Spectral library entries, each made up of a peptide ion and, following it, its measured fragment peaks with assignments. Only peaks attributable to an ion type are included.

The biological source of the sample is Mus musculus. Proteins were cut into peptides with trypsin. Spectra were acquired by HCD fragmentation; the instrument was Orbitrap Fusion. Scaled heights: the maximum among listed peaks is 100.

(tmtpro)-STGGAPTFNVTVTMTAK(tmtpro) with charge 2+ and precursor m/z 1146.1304
305.215 = 19 [intact tag]
392.248 = 16 [b1]
451.322 = 46 [y1]
522.356 = 21 [y2]
607.342 = 20 [b4]
623.410 = 21 [y3]
650.380 = 21 [a5]
678.378 = 100 [b5]
855.498 = 51 [y5]
1055.616 = 27 [y7]
1337.710 = 20 [b11]
Probability: 99%